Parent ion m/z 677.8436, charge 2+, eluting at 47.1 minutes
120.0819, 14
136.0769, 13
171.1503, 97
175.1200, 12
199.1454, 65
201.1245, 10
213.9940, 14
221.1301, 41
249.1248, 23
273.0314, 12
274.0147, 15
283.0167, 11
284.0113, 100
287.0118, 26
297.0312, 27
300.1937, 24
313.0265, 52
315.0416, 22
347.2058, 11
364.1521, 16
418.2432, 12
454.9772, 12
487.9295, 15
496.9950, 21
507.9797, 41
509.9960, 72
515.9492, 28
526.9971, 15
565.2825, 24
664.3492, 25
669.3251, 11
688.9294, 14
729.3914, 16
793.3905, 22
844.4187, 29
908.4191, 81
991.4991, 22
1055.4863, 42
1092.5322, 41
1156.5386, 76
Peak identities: [(175.1200, "y1"), (347.2058, "y3"), (418.2432, "y4"), (565.2825, "y5"), (664.3492, "y6"), (793.3905, "y7"), (908.4191, "y8"), (1055.4863, "y9"), (1156.5386, "y10"), (199.1454, "b2"), (300.1937, "b3"), (729.3914, "y7-CH4SO"), (844.4187, "y8-CH4SO"), (1092.5322, "y10-CH4SO"), (171.1503, "a2"), (669.3251, "parent-NH3 2+"), (201.1245, "int VT"), (221.1301, "int TF-CO"), (249.1248, "int TF"), (364.1521, "int TFD"), (120.0819, "imm. F")]
Possible identities: {"VVTFDEVM(+15.99)ATAR": "99%"}
Modified residues: oxidation on M8; Elemental formula: C58H95N15O20S; Matched intensity: 57%; Protein's organism: Homo sapiens; Measured neutral mass: 1353.673 Da

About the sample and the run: organism=Homo sapiens. Proteins were proteolysed with trypsin. Fragmented using HCD.